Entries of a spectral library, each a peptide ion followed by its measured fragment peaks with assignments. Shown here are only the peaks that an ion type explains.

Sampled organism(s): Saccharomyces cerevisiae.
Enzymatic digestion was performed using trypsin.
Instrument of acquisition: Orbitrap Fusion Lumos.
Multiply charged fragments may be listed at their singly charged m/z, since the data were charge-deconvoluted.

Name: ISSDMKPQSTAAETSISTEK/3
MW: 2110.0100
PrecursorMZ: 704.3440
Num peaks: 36
183.113 3 b2-H2O
201.087 2 AE internal
201.123 18 b2
226.118 6 PQ internal
258.145 3 y2-H2O
260.143 7 MK internal
270.145 2 b3-H2O
272.087 2 SSD-H2O internal
276.155 4 y2
290.098 16 SSD internal
313.150 3 PQS internal
377.204 6 y3
421.139 6 SSDM internal
464.235 17 y4
485.238 2 PQSTA internal
556.273 2 PQSTAA internal
577.320 7 y5
664.352 12 y6
765.400 25 y7
854.925 5 y16^2+
876.430 5 y8-H2O
894.443 20 y8
965.480 30 y9
1036.517 18 y10
1057.498 3 b10-H2O
1137.566 8 y11
1224.598 13 y12
1352.660 3 y13
1431.698 12 y14-H2O
1449.710 100 y14
1577.808 11 y15
1823.870 4 y17
1892.898 6 y18-H2O
1910.903 27 y18
1979.926 9 y19-H2O
1997.936 46 y19
Confidence in the match: 99%